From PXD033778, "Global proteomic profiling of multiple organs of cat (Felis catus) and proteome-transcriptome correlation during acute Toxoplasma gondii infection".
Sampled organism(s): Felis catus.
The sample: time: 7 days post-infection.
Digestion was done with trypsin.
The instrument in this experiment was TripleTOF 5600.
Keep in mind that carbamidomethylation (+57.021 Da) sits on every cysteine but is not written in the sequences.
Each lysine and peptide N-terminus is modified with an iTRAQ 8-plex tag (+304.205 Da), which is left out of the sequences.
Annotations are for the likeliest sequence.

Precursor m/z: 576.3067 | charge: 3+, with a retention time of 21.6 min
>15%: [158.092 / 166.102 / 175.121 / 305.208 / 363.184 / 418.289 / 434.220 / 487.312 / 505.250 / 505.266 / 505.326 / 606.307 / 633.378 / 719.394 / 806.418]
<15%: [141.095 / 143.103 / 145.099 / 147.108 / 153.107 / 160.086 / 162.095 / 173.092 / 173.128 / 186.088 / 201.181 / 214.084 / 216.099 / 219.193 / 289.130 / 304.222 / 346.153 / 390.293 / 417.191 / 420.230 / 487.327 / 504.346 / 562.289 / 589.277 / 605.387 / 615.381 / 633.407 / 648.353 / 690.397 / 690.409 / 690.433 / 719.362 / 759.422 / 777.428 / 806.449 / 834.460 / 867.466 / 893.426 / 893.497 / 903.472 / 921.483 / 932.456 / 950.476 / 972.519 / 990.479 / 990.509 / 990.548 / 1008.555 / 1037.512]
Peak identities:
- 175.121: y1
- 363.184: y3
- 434.220: y4
- 505.250: y5
- 606.307: y6
- 719.394: y7
- 806.418: y8
- 950.476: y10
- 1037.512: y11
- 418.289: b1
- 505.326: b2
- 633.378: b3
- 690.409: b4
- 777.428: b5
- 834.460: b6
- 921.483: b7
- 158.092: y1-NH3
- 289.130: y2-NH3
- 346.153: y3-NH3
- 417.191: y4-NH3
- 589.277: y6-NH3
- 932.456: y10-H2O
- 487.312: b2-H2O
- 615.381: b3-H2O
- 759.422: b5-H2O
- 903.472: b7-H2O
- 990.509: b8-H2O
- 605.387: a3
- 893.497: a7
- 145.099: int. TA-CO
- 173.092: int. TA
- 186.088: int. QG
- 216.099: int. SQ
First choice: LSQGSGSSITAAGMR (firm, 99%)
Mods: only the fixed ones
Mass error: -0.2 ppm
Cleavages seen: 13 of 14
Protein's organism: Felis catus
Measured neutral mass: 1725.898 Da
Order not shown by the fragments: G13-M14